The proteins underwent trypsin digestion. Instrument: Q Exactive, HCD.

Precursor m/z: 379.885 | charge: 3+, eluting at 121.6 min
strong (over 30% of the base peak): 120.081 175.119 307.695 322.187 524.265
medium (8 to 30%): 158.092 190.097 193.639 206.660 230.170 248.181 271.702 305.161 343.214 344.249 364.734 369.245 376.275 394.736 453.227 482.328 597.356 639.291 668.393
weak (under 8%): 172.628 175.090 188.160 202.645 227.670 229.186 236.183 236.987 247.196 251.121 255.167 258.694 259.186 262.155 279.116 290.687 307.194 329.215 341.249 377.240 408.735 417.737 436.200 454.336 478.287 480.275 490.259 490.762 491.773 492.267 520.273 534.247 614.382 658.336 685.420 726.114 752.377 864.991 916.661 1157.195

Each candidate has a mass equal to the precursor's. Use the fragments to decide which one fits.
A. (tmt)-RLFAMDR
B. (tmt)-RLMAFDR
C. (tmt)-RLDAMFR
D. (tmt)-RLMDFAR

Which one? C, (tmt)-RLDAMFR. In terms of matched b and y ions, the counts are 4 for A, 4 for B, 12 for C and 4 for D.

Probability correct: 0.99
Assignments: 120.081: Imm-F; 158.092: y1-NH3; 175.119: y1; 193.639: b1(2+); 230.170: cleaved tag; 251.121: internal-MF-CO; 279.116: internal-MF; 305.161: y2-NH3; 307.695: b3(2+); 322.187: y2; 343.214: b4(2+); 408.735: b5(2+); 436.200: y3-NH3; 453.227: y3; 482.328: b2-NH3; 524.265: y4; 597.356: b3-NH3; 614.382: b3; 639.291: y5; 668.393: b4-NH3; 685.420: b4; 752.377: y6